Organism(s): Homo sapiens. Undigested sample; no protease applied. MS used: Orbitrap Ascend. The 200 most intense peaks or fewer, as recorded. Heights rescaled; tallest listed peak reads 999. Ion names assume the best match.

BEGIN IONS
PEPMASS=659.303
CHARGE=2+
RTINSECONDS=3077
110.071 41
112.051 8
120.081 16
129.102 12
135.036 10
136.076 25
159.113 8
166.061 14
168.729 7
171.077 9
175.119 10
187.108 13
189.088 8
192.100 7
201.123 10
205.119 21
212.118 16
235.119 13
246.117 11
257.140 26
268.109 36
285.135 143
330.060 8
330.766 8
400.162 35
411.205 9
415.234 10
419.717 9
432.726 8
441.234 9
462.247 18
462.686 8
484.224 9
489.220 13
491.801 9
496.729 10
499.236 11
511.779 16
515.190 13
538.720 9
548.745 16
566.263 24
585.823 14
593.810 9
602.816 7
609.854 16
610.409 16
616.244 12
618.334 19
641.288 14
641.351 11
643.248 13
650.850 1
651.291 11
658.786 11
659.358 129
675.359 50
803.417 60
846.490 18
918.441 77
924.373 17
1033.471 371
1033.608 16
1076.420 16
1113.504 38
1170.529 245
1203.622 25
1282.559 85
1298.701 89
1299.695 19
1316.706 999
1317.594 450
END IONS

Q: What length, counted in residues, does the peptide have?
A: It has 11 residues.

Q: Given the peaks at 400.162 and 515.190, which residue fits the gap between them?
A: The step is 115.028; aspartate (D) has residue mass 115.027 and matches it.

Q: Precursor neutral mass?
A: 1316.591 Da, obtained as 2 × (m/z − 1.00728).

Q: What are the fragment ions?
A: y3 at 462.247; y5 at 618.334; y6 at 675.359; y7 at 803.417; y8 at 918.441; y9 at 1033.471; y10 at 1170.529; b2 at 285.135; b3 at 400.162; b4 at 515.190; b5 at 643.248; b10 at 1113.504; b10-NH3++ at 548.745; a2 at 257.140; p at 1317.594; imm H at 110.071; imm F at 120.081

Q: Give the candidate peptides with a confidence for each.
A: FHDDQGGVTRW (prob. 99%)

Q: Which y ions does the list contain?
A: y3, y5, y6, y7, y8, y9 and y10.

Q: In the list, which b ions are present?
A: b2, b3, b4, b5 and b10.

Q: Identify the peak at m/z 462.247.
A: m/z 462.247, ion y3, the last 3 residues (TRW), charge 1+.

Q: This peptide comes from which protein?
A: Thyroid receptor-interacting protein 11 (TRIP11, Q15643), residues 1821 to 1831.